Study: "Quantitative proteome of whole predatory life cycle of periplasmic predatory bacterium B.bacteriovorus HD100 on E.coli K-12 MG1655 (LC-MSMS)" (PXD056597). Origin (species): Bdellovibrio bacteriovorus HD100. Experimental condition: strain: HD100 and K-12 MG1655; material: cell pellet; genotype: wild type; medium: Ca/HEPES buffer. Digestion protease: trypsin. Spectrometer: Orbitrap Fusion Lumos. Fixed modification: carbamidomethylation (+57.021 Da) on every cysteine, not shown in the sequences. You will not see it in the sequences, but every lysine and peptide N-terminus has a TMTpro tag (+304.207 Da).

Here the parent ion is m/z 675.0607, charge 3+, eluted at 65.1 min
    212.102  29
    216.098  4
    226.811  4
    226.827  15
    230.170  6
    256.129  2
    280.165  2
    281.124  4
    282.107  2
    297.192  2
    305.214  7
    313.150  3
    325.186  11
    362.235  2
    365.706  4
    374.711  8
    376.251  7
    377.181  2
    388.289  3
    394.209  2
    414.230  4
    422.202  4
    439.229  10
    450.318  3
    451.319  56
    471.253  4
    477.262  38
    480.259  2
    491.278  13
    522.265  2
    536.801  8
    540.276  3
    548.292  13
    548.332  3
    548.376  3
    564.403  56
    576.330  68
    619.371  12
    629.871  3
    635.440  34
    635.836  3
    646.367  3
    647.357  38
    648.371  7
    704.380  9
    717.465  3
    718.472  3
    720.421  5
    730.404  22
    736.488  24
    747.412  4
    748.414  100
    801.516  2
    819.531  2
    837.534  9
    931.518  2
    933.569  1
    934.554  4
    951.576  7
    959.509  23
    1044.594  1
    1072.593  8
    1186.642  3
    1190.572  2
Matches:
  ADGVTPNLNTTALK [almost certain, 99%]
Chemical formula: C76[13C]14H153N19[15N]4O28
Backbone bonds with an ion: 10 of 13
Organism: Bdellovibrio bacteriovorus
Measured neutral mass: 2022.160 Da
Annotated peaks:
m/z 212.102: internal-PN
m/z 216.098: internal-NT
m/z 305.214: cleaved tag
m/z 313.150: internal-TPN
m/z 325.186: internal-PNL
m/z 376.251: b1
m/z 439.229: internal-PNLN
m/z 451.319: y1
m/z 491.278: b2
m/z 540.276: internal-PNLNT
m/z 564.403: y2
m/z 629.871: y9-NH3^2
m/z 635.440: y3
m/z 718.472: y4-H2O
m/z 720.421: a5
m/z 730.404: b5-H2O
m/z 736.488: y4
m/z 748.414: b5
m/z 819.531: y5-H2O
m/z 837.534: y5
m/z 931.518: a7
m/z 933.569: y6-H2O
m/z 934.554: y6-NH3
m/z 951.576: y6
m/z 959.509: b7
m/z 1044.594: a8
m/z 1072.593: b8
m/z 1186.642: b9